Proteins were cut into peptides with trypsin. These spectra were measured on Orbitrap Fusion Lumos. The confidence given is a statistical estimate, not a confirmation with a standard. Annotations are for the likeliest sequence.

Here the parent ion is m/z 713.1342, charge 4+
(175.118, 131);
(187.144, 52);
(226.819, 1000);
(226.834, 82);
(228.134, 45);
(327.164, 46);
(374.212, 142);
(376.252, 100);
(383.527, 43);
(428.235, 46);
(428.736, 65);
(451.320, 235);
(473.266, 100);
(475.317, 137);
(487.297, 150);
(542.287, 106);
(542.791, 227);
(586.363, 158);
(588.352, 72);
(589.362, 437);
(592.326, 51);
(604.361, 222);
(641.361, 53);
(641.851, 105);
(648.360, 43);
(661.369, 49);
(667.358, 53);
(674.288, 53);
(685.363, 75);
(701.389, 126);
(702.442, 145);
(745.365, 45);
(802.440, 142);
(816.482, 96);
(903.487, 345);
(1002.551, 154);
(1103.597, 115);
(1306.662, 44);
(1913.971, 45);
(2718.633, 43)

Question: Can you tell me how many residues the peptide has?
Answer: 24 amino acid residues.

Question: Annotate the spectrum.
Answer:
y1 +R	175.118
y3 +AQ	374.212
y4 +I	487.297
y5 +V	586.363
y6 +D	701.389
y7 +T	802.440
y8 +T	903.487
b1 +[TMTpro]-A	376.252
b2 +V	475.317
b3 +N	589.362
b4 +L	702.442
b5 +N	816.482
b7 +EG	1002.551
b8 +T	1103.597
int. NL	228.134

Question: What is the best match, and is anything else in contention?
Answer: [TMTpro]-AVNLNEGTLTLNDSTVTTDVIAQR
Certainty: 0.99

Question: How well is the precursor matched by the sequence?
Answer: With a calculated m/z of 713.1348, the error comes to -0.9 ppm.

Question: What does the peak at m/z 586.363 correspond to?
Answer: It is y5 at m/z 586.363: the last 5 residues (VIAQR), charge 1+.

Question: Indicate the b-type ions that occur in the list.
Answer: b1, b2, b3, b4, b5, b7 and b8.

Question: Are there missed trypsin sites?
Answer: No missed cleavages.